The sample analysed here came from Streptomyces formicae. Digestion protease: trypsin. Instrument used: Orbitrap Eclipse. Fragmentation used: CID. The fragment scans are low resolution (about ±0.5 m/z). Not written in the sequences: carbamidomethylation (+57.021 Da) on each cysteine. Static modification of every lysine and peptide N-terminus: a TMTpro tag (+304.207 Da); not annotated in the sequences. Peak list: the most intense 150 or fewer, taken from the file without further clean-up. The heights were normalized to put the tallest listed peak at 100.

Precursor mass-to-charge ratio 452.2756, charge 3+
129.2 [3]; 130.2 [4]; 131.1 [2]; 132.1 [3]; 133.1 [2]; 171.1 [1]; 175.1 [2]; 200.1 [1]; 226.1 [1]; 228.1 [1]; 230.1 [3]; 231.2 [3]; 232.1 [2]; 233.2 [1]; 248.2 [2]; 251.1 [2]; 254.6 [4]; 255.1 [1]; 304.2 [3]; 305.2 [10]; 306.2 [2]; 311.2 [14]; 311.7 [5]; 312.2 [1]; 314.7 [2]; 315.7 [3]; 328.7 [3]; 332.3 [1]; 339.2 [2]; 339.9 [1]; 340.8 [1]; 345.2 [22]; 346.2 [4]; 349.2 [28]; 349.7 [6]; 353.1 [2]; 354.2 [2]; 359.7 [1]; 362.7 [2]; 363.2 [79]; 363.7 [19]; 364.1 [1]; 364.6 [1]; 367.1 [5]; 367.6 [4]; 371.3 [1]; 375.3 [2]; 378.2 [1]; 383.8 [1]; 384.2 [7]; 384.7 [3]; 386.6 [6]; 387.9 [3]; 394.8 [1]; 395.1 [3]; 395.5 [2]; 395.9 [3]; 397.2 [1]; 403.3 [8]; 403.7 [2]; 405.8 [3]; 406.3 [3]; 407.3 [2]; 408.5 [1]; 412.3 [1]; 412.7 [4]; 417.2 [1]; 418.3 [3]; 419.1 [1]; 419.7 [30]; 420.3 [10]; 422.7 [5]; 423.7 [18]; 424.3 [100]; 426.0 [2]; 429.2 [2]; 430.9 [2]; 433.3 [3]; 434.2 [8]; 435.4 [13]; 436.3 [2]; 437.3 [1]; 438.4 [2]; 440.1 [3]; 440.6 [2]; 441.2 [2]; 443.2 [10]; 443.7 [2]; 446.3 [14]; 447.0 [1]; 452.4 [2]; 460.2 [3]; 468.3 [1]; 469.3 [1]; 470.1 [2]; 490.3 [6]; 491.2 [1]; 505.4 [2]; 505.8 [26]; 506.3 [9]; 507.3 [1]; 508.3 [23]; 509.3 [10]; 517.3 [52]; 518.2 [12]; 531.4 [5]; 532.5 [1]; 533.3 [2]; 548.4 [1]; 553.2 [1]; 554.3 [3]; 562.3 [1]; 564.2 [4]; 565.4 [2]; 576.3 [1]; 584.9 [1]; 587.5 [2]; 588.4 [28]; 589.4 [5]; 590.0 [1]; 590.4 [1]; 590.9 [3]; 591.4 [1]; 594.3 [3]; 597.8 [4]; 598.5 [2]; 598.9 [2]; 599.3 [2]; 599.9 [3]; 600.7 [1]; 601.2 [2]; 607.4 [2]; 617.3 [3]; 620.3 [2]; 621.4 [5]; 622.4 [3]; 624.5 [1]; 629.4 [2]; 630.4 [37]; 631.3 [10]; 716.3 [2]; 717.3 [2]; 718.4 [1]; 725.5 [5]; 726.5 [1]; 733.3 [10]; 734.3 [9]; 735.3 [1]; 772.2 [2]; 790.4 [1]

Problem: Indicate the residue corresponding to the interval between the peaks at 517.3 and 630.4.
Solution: The difference is 113.1, which corresponds to leucine or isoleucine (L/I), residue mass 113.1.

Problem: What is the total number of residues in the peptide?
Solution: Its length is 10 residues.

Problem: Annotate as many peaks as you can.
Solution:
- y1 +R, 175.1
- y3 +IG, 345.2
- y5 +GD, 517.3
- y6 +L, 630.4
- b1 +L, 418.3
- b2 +L, 531.4
- b3 +G, 588.4
- b4 +H, 725.5
- b4(2+), 363.2
- b5(2+) +L, 419.7
- b7(2+) +GD, 505.8
- y4-NH3, 443.2
- p-H2O(3+), 446.3
- y5+i, 518.2
- b2+i, 532.5
- b3+i, 589.4
- y6+i, 631.3
- b4+i, 726.5

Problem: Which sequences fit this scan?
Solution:
1. LLGHLGDIGR [99%]

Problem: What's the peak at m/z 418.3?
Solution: The identity of the m/z 418.3 peak is b1: the first residue (L), charge 1+.